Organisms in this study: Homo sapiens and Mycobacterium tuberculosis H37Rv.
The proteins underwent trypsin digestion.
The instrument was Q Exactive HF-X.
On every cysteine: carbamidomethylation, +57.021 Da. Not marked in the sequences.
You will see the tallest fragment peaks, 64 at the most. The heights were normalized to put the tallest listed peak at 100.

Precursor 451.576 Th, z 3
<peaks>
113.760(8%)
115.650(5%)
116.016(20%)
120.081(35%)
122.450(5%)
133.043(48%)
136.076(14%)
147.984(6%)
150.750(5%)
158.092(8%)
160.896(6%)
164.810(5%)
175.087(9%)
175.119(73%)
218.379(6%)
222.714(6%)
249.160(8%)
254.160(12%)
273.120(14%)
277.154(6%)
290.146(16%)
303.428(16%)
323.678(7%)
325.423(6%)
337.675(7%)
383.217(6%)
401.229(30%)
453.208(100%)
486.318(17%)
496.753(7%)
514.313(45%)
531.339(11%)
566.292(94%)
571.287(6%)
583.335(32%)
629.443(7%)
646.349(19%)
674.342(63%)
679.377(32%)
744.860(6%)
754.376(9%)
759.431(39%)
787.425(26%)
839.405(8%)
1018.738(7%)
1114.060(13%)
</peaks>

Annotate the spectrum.
120.081: F immonium
133.043: C(cam) immonium
136.076: Y immonium
158.092: y1-NH3
175.119: y1
249.160: internal-LY-CO
254.160: b2
273.120: y2-NH3
277.154: internal-LY
290.146: y2
337.675: b5++
383.217: b3-H2O
401.229: b3
453.208: y3
486.318: a4
514.313: b4
566.292: y4
646.349: a5
674.342: b5
679.377: y5
759.431: a6
787.425: b6
839.405: y6

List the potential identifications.
* RPFLCILYDR - very high

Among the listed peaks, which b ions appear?
b2, b3, b4, b5 and b6.

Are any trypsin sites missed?
Count: 0.